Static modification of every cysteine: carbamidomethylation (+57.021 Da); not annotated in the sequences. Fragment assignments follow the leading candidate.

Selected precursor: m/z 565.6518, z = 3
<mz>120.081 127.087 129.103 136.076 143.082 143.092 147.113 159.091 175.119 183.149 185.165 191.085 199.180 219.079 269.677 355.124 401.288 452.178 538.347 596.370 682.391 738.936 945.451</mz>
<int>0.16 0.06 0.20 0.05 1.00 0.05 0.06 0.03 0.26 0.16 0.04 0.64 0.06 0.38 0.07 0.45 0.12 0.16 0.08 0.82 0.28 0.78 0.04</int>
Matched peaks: y10^2 (596.37), y13^2 (738.94), a2 (191.09), b2 (219.08), y12^2 (682.39), y1 (175.12), y3 (401.29), y4 (538.35), y4^2 (269.68), b9 (945.45)
Top candidate: SMLGDVRDALVHLLR
Probability correct: 0.99
Modified residues: none; Molecular formula: C73H127N23O21S; Precursor mass error: +2.2 ppm; Explained intensity: 58%; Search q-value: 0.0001

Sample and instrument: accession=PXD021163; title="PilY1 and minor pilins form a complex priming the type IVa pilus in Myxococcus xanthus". Organism(s): Myxococcus xanthus DK 1622. The sample: strain: DK1622 derivative. Digestion of the proteins employed trypsin. Instrument: Q Exactive.